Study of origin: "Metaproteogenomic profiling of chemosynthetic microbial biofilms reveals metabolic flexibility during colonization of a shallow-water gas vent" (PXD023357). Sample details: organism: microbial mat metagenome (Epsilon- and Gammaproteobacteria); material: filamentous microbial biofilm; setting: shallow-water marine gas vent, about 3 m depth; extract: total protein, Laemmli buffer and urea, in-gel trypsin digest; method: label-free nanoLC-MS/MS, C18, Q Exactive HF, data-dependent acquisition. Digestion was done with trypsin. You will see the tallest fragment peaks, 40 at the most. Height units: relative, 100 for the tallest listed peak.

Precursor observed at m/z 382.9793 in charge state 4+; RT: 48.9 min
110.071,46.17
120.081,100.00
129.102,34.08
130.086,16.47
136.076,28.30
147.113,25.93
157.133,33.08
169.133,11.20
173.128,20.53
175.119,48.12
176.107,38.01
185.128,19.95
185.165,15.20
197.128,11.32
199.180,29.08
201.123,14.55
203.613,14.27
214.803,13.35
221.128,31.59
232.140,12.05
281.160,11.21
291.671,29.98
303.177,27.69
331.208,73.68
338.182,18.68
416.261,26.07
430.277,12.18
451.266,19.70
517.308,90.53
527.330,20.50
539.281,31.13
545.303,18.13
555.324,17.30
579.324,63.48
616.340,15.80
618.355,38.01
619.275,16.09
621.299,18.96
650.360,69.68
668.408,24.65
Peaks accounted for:
- y1 +K, 147.113
- y5, 555.324
- y6 +L, 668.408
- y1-H2O, 129.102
- y1-NH3, 130.086
- imm H, 110.071
Best match: HKGQPTVILAHTVK, probability 50% or SRLLVREASTIQR, probability 10%
Another sequence also explains some of the peaks.
Observed mass: 1527.888 Da